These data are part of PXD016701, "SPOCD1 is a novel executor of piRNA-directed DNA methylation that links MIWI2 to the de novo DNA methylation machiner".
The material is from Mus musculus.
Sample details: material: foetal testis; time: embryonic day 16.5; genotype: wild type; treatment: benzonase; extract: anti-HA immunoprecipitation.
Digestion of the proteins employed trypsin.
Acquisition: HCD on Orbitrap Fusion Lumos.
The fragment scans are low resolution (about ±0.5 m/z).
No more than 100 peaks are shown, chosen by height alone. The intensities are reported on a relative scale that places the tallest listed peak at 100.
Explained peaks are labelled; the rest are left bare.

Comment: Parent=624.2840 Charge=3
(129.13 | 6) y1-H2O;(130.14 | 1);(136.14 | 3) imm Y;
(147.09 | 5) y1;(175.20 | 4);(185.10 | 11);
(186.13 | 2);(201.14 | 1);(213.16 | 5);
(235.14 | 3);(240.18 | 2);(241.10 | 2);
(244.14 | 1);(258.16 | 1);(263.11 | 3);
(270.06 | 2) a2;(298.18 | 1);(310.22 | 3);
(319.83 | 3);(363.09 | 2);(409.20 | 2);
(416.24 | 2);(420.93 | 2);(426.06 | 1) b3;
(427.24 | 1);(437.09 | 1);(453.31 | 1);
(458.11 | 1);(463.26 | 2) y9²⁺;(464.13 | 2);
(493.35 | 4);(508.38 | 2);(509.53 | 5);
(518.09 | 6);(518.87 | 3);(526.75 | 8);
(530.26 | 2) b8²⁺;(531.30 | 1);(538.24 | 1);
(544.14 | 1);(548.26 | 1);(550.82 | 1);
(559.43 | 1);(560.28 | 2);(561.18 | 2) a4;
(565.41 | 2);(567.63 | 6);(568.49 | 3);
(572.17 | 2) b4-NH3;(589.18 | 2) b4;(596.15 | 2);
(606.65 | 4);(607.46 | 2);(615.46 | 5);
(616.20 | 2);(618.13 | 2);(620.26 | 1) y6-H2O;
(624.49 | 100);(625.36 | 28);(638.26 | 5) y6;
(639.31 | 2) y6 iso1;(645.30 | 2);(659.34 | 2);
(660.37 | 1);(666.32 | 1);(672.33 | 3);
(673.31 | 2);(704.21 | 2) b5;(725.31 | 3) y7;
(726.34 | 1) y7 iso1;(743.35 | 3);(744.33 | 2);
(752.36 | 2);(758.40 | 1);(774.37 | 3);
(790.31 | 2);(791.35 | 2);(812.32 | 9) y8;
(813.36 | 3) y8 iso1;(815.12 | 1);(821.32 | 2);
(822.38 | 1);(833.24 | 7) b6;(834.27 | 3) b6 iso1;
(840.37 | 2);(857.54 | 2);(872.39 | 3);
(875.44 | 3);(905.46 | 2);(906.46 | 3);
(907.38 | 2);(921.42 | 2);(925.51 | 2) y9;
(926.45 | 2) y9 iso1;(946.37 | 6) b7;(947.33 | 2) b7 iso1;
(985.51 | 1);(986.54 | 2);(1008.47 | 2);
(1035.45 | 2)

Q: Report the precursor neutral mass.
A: The expression (m/z − 1.00728) × 3 evaluates to 1869.830 Da.

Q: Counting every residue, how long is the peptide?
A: It has 16 residues.

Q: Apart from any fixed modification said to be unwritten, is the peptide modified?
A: Yes, namely carbamidomethylation on C1.

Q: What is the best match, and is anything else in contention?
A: C[+57.0215]HQYDELLSSPEGHAK
Confidence in the match: 99%
Also possible: none found

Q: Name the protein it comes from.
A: TBC domain-containing protein kinase-like protein (Tbck, Q8BM85), residues 512 to 527.

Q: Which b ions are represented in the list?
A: b3, b4, b5, b6, b7 and b8.

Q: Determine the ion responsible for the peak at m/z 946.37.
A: The ion b7 gives the peak at m/z 946.37; it corresponds to the first 7 residues (CHQYDEL), charge 1+.